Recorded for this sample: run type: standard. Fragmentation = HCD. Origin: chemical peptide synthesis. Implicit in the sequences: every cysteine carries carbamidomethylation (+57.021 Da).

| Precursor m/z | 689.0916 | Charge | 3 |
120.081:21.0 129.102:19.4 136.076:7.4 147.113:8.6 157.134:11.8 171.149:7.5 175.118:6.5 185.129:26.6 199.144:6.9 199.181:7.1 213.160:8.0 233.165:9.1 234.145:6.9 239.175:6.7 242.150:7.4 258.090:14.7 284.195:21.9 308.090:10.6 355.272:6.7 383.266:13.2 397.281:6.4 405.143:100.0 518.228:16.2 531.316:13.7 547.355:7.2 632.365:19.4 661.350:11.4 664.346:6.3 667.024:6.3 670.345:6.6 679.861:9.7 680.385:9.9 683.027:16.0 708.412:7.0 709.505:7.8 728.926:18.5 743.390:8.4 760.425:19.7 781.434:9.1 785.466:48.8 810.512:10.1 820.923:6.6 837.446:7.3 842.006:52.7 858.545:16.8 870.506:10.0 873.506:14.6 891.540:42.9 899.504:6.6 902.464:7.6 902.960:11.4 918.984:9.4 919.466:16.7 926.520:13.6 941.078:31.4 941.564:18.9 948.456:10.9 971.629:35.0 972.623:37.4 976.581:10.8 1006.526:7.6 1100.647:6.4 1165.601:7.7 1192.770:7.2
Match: IAVVLLDKLQVLQTPTVSK
How sure: secure
Mods: none
Molecular formula: C95H169N23O27
Theoretical neutral mass: 2064.2558 Da
Explained intensity: 46%
Neutral mass: 2064.253 Da
Interpreted peaks: 842.006 y15^2+ | 785.466 y14^2+ | 891.540 y16^2+ | 941.078 y17^2+ | 185.129 b2 | 284.195 b3 | 760.425 y7 | 632.365 y6 | 129.102 y1-H2O | 728.926 y13^2+ | 873.506 y8 | 531.316 y5 | 383.266 b4 | 157.134 a2 | 976.581 y18^2+ | 147.113 y1 | 743.390 y7-NH3 | 213.160 int(VL) | 171.149 int(VV-CO) | 242.150 int(LQ) | 1192.770 b11 | 547.355 b10^2+ | 199.144 int(VV) | 234.145 y2 | 355.272 a4 | 1100.647 y10